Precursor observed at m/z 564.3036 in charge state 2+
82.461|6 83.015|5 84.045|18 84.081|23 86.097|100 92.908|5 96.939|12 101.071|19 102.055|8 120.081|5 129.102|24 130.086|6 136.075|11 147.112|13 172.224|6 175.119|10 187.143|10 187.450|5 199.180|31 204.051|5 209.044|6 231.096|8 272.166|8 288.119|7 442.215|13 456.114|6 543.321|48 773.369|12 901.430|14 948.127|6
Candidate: LLQDDPALSR (90%)
Elemental formula: C48H82N14O17 | Calculated mass: 1126.5982 Da | Precursor error: -5.0 ppm | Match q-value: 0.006
Explained peaks: 175.119 [y1 +R]; 543.321 [y5]; 272.166 [y5 2+]; 773.369 [y7 +DD]; 901.430 [y8 +Q]; 442.215 [y8-H2O 2+]; 199.180 [a2]; 84.045 [Q-NH3 immonium]; 86.097 [L/I immonium]; 101.071 [Q immonium]

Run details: The sample under study is from Nitrospira moscoviensis. Experimental condition: run type: fraction series; strain: M-1; genome: NZ_CP011801.1; material: cells; medium: NOB mineral salts medium with nitrite; setting: membrane bioreactor, steady state; extract: soluble protein fraction, high pH reversed-phase fractionated; fraction: high pH fraction 2. The protease here was trypsin. Analysis was carried out on Q Exactive.